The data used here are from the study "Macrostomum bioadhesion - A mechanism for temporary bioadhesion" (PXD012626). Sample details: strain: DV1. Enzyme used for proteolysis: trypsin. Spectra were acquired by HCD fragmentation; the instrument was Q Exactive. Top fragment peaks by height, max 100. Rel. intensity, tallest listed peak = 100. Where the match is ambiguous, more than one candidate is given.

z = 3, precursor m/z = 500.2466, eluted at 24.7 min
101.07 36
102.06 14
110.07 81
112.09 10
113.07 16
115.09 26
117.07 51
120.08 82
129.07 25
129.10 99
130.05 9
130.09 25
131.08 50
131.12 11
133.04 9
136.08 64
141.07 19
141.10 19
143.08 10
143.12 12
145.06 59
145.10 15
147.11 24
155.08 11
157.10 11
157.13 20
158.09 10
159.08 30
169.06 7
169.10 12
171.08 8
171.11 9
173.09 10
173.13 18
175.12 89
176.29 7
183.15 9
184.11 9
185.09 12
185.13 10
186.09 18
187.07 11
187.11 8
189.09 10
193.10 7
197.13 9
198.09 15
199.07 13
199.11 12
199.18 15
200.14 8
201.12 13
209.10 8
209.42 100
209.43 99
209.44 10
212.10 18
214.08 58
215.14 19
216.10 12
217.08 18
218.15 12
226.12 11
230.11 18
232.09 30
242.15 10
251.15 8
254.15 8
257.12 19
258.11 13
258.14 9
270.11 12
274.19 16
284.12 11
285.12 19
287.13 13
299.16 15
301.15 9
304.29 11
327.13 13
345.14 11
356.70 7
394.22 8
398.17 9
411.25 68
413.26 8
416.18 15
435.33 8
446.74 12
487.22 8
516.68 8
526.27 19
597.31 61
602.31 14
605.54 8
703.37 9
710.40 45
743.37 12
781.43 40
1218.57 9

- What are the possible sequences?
  SGSAADTQAIADHVR
Reliability: 0.99

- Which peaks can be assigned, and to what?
  101.07,Imm-Q
110.07,Imm-H
112.09,Imm-R-NH3
117.07,a2
145.06,b2
158.09,y1-NH3
175.12,y1
198.09,internal GSA-H2O
212.10,internal SAA-H2O
214.08,b3-H2O
216.10,internal GSA
230.11,internal SAA
232.09,b3
258.11,internal AAD
274.19,y2
285.12,b4-H2O
287.13,internal GSAA
299.16,y5^2+
301.15,internal TQA
327.13,internal DTQ-H2O
345.14,internal DTQ
394.22,y3-NH3
411.25,y3
416.18,internal ADTQ
446.74,y8-NH3^2+
526.27,y4
597.31,y5
710.40,y6
781.43,y7

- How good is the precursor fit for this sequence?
  The expected m/z is 500.2463, making the error +0.5 ppm.

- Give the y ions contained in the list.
  y1, y2, y3, y4, y5, y6 and y7.